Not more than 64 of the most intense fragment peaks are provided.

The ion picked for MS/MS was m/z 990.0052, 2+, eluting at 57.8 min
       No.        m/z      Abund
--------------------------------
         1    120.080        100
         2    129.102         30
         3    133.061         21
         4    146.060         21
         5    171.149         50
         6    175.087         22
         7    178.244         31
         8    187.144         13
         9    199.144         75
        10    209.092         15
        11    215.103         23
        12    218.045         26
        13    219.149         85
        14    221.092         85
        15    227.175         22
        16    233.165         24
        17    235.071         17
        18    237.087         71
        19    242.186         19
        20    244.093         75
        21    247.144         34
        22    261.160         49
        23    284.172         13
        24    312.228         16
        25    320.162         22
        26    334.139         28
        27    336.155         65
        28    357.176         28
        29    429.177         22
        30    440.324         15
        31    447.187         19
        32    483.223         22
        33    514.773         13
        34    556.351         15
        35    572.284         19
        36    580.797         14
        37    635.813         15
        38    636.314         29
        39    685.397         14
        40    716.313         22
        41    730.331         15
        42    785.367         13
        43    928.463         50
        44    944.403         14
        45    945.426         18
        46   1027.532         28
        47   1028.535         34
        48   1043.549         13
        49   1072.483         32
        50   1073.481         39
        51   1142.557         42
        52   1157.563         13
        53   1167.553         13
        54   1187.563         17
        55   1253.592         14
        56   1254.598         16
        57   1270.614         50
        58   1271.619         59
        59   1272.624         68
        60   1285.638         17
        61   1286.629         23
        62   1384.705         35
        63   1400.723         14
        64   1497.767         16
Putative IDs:
1. VVIKDEEDVDQILFVW(+31.99) (90%)
Calculated mass: 1977.9935 Da
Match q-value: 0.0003
Annotation:
120.080  imm(F)
171.149  a2
199.144  b2
237.087  y1
312.228  b3
336.155  y2
357.176  DQI internal
440.324  b4
483.223  y3
635.813  b11++
928.463  b8
1027.532  b9
1028.535  b9 M+1
1142.557  b10
1253.592  b11-NH3
1254.598  b11-NH3 M+1
1270.614  b11
1271.619  b11 M+1
1272.624  b11 M+2

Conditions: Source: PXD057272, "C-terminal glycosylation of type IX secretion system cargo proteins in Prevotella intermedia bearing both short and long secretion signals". The sample was sourced from Prevotella intermedia ATCC 25611 = DSM 20706. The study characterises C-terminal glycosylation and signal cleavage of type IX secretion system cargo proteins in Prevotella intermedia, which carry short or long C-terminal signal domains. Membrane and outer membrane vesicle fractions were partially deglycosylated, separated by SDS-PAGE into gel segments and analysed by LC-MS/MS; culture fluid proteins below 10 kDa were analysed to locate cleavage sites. Sample details: strain: ATCC 25611; medium: brain-heart infusion and tryptic soy broth with hemin, vitamin K and cysteine; time: 24 h growth. Proteins were digested with trypsin. Data acquired on Orbitrap Fusion Lumos.